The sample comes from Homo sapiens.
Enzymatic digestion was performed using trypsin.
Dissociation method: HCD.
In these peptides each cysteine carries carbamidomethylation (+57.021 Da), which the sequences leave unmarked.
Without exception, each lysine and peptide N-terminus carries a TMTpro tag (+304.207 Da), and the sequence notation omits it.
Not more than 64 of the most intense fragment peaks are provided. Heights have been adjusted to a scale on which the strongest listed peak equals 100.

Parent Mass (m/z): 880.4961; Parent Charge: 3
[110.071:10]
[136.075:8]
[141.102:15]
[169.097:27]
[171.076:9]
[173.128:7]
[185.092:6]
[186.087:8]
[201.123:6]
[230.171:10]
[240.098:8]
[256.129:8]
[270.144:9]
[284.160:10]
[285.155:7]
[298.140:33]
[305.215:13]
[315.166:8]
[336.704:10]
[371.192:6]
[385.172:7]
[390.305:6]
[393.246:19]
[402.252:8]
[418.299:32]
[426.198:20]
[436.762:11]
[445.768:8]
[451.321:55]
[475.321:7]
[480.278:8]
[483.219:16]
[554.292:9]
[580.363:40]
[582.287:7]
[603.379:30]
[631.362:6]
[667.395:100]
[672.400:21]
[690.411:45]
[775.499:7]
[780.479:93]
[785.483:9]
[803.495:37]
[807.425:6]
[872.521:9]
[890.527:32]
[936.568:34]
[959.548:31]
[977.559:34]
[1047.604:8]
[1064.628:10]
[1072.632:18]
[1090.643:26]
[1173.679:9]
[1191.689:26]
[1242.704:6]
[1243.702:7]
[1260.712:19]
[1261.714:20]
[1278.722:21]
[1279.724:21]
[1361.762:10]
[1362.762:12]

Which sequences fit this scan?
IGQSLSSLTSPAEQGVLSEK
Posterior probability: 99%

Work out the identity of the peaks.
141.102 int PA-CO, 169.097 int PA, 173.128 int SL-CO, 185.092 int SP, 186.087 int GQ, 201.123 int SL, 256.129 int SPA, 285.155 int QGV, 298.140 int PAE, 305.215 tag ion, 385.172 int SPAE, 390.305 a1, 418.299 b1, 426.198 int PAEQ, 451.321 y1, 475.321 b2, 483.219 int PAEQG, 580.363 y2, 582.287 int PAEQGV, 603.379 b3, 667.395 y3, 672.400 b4-H2O, 690.411 b4, 775.499 a5, 780.479 y4, 785.483 b5-H2O, 803.495 b5, 872.521 b6-H2O, 890.527 b6, 936.568 y6, 959.548 b7-H2O, 977.559 b7, 1047.604 y7-NH3, 1064.628 y7, 1072.632 b8-H2O, 1090.643 b8, 1173.679 b9-H2O, 1191.689 b9, 1260.712 b10-H2O, 1261.714 b10-H2O M+1, 1278.722 b10, 1279.724 b10 M+1, 1361.762 y10, 1362.762 y10 M+1

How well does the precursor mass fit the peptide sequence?
A theoretical m/z of 880.4964 puts the error at -0.4 ppm.